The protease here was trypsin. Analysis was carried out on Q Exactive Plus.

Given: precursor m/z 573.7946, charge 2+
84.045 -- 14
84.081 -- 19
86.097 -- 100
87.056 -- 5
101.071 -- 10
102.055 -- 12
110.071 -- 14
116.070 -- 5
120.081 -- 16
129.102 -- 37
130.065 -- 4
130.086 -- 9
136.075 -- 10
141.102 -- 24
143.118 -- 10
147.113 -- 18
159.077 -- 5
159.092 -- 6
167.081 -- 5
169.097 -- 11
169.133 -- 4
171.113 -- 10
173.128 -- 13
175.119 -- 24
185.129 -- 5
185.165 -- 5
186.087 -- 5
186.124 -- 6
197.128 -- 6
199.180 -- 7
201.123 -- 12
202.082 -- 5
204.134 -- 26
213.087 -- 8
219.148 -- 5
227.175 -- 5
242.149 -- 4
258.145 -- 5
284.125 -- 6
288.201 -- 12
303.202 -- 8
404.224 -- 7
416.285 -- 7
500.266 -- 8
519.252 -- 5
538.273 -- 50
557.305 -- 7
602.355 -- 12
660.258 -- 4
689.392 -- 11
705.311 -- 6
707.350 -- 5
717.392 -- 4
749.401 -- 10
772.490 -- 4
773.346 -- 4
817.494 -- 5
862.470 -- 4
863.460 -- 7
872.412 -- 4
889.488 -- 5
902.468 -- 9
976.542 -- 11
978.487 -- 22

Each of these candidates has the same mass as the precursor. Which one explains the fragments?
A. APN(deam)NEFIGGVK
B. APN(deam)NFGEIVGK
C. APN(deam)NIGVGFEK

B
Matched b and y ions by option: 7 for A, 10 for B and 6 for C.

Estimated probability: 98%
Fragment ions:
84.045 → imm E-H2O
84.081 → imm K-NH3
86.097 → imm L/I
87.056 → imm N
102.055 → imm E
120.081 → imm F
129.102 → y1-H2O
130.086 → y1-NH3
141.102 → a2
147.113 → y1
169.097 → b2
186.124 → y2-H2O
204.134 → y2
213.087 → int(PN(deam))
284.125 → b3
303.202 → y3
416.285 → y4
538.273 → y10 2+
602.355 → y6
660.258 → int(PN(deam)NFGE)
863.460 → y8
978.487 → y9